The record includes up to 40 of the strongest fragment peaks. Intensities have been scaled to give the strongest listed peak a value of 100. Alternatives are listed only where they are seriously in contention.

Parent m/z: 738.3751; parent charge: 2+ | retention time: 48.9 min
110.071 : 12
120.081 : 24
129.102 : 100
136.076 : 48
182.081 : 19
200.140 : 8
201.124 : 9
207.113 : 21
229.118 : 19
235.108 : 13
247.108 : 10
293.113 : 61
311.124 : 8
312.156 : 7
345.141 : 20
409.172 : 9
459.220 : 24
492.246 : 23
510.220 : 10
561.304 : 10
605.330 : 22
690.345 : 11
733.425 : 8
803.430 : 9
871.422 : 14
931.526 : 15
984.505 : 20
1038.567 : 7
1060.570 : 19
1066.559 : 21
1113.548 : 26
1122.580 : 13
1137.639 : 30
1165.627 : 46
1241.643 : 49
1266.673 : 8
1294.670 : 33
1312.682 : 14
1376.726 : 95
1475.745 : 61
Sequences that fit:
#1 YAKELKEGFVEY (confidence 0.99)
Elemental formula: C70H102N14O21; Precursor error: +0.8 ppm; Explained intensity: 63%; Cleavages seen: 9 of 11; From protein: Importin-5 (IPO5, O00410); Residues: 688-699; Residues whose order the peaks leave open: E7-F9
Peak annotations: 120.08 -> immonium F | 136.08 -> immonium Y | 182.08 -> y1 | 200.14 -> AK internal | 201.12 -> VE-CO internal | 207.11 -> a2 | 229.12 -> VE internal | 235.11 -> b2 | 293.11 -> y2-H2O | 311.12 -> y2 | 492.25 -> b4 | 605.33 -> b5 | 733.43 -> b6 | 871.42 -> y7 | 984.51 -> y8 | 1038.57 -> a9 | 1066.56 -> b9 | 1113.55 -> y9 | 1137.64 -> a10 | 1165.63 -> b10 | 1241.64 -> y10 | 1266.67 -> a11 | 1294.67 -> b11 | 1312.68 -> y11 | 1475.75 -> p

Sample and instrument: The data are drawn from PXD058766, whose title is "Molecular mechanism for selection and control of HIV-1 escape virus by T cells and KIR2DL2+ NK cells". The study covers Homo sapiens and Human immunodeficiency virus 1. The sample: strain: CD4.221-C*12:02; material: B lymphoblastoid cells; treatment: HIV-1 NL4-3 PolV472A infection; genotype: virus Pol V472A mutant; time: 3 days post infection; extract: HLA class I peptides (W6/32 immunoprecipitation); fraction: even fraction pool. The samples were not digested with a protease. Instrument | Q Exactive HF.